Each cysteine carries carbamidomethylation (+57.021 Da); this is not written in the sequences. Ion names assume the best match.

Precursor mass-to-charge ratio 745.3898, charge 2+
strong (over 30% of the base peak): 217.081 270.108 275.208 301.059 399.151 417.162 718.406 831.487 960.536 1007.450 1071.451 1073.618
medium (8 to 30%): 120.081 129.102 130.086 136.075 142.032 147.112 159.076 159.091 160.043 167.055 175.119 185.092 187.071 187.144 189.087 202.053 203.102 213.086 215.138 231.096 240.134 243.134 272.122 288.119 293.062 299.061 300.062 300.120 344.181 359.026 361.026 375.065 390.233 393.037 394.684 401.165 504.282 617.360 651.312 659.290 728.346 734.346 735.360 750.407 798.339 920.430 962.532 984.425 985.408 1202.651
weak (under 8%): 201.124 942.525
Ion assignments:
147.112: y1 +K
275.208: y2 +K
390.233: y3 +N[Deamidated]
504.282: y4 +N
617.360: y5 +L
718.406: y6 +T
831.487: y7 +I
960.536: y8 +E
1073.618: y9 +I
1202.651: y10 +E
187.071: b2 +DA
288.119: b3 +T
417.162: b4 +E
659.290: b6 +IE
129.102: y1-H2O
130.086: y1-NH3
942.525: y8-H2O
270.108: b3-H2O
399.151: b4-H2O
159.076: a2
187.144: int. IT-CO
203.102: int. TE-CO
213.086: int. TE-H2O
215.138: int. IT
231.096: int. TE
243.134: int. EI
344.181: int. TEI
What it could be:
1. DATEIEITLNN[Deamidated]KK | 98%
Modified residues: deamidation on N11; Elemental formula: C63H108N16O25; Error: -1.4 ppm; Explained intensity: 55%; Bonds covered: 11 of 12; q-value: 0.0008; Source protein: Do/DeqQ family serine protease (SAMN05444388_102658, A0A1M5JSQ4); Protein positions: 125-137; Taxon: Flavobacterium johnsoniae; Precursor neutral mass: 1488.765 Da; Order not shown by the fragments: D1-A2

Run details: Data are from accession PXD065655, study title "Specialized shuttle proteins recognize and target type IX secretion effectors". Sample: Flavobacterium johnsoniae. Experimental condition: strain: CJ1827 (streptomycin-resistant derivative of ATCC 17061); material: cell lysate; medium: Casitone Yeast Extract (CYE); extract: anti-GFP co-immunoprecipitation after DSSO cross-linking. Digestion: trypsin. Mass spectrometer used: Q Exactive Plus. The software merged each recognised isotope cluster into one peak at charge 1.